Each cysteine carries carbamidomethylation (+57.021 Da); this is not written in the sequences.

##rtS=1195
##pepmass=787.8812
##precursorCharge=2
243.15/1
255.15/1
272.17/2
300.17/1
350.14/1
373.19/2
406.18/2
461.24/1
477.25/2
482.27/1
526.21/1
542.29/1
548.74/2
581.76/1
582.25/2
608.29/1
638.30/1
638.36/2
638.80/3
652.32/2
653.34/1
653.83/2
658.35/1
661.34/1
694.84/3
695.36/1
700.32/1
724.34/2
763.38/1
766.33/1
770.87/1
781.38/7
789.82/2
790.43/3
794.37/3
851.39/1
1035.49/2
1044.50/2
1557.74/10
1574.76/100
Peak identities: 781.38 y6; 794.37 b6; 694.84 y11++; 272.17 a2; 581.76 y9++; 300.17 b2; 763.38 y6-H2O; 542.29 b4; 638.30 y10++
Proposed sequence: WLLEDHPEFFNK (confidence 0.90)
Intensity explained: 12%
Bonds covered: 5 of 11
Protein: Alpha-mannosidase (AMS1, P22855)
Organism: Saccharomyces cerevisiae
Precursor neutral mass: 1573.748 Da

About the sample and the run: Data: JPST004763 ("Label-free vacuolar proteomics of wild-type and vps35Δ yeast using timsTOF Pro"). Taxonomy: Saccharomyces cerevisiae. Experimental condition: strain: BY4741; material: isolated vacuoles; genotype: wild type; time: stationary phase. Digested with trypsin. Data acquired on timsTOF Pro.